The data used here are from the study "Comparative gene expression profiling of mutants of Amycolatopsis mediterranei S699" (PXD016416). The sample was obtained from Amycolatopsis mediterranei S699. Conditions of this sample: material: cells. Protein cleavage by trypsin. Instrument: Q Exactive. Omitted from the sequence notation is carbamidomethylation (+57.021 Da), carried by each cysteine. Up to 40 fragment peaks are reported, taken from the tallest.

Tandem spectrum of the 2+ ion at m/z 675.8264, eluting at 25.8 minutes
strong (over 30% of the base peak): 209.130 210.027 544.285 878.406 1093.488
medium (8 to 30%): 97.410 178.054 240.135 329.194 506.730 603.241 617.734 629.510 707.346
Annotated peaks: 329.194 (y3 +PGR); 544.285 (y6 +GGT); 707.346 (y7 +Y); 878.406 (y9 +GN); 1093.488 (y11 +SQ); 240.135 (b3-H2O)
Proposed sequence: ASVSQGNYGGTPGR, probability 90%
Modified residues: none | Elemental formula: C55H87N19O21 | Error: +4.3 ppm | Intensity explained: 46% | Source protein: Methionyl-tRNA formyltransferase (RAM_25660, A0A9R0NZR5) | Location: 246-259 | Protein's organism: Amycolatopsis mediterranei | Residues whose order the peaks leave open: A1-V3, S4-Q5, G6-N7, G9-T11, P12-R14